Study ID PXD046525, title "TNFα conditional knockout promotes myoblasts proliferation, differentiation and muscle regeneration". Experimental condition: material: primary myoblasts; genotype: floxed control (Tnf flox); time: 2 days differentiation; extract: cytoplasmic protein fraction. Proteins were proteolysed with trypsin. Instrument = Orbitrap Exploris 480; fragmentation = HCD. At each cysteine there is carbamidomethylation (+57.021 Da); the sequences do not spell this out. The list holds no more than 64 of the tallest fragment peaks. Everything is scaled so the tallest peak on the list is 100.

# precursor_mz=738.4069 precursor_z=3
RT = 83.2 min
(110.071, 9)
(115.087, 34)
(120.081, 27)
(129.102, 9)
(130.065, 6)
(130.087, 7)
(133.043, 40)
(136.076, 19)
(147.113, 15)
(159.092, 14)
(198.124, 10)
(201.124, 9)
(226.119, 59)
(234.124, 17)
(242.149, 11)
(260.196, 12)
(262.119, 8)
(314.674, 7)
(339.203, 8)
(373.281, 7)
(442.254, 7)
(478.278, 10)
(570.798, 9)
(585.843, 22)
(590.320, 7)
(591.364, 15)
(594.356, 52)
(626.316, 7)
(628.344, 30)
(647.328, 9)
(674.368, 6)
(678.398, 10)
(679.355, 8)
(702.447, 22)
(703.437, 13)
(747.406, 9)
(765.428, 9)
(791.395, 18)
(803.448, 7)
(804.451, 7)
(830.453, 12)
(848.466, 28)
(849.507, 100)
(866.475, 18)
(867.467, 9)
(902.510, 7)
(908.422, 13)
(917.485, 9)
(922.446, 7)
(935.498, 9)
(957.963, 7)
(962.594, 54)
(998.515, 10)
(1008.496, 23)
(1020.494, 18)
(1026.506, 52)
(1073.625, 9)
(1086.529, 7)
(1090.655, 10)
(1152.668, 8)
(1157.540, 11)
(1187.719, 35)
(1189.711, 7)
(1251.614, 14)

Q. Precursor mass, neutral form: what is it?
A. Applying (m/z − 1.00728) × 3 yields 2212.199 Da.

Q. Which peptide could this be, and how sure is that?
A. LQVHLSSTCPQIFSELLLK [0.99]

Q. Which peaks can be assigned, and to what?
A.
imm(H) 110.071
imm(F) 120.081
y1-H2O+ 129.102
y1-NH3+ 130.087
imm(C(cam)) 133.043
y1+ 147.113
internal-PQ-CO 198.124
internal-LS 201.124
internal-PQ 226.119
b2+ 242.149
y2+ 260.196
internal-PQI 339.203
y3+ 373.281
b4+ 478.278
y10-NH3++ 585.843
b5+ 591.364
y10++ 594.356
b11++ 626.316
y11++ 674.368
b6+ 678.398
y6+ 702.447
b7-H2O+ 747.406
b7+ 765.428
b14-NH3++ 791.395
b8-H2O+ 848.466
y7+ 849.507
b8+ 866.475
y8+ 962.594
a9+ 998.515
b9-H2O+ 1008.496
b9+ 1026.506
y9-NH3+ 1073.625
y9+ 1090.655
y10+ 1187.719
b11+ 1251.614

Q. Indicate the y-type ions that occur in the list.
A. y1, y2, y3, y6, y7, y8, y9, y10 and y11.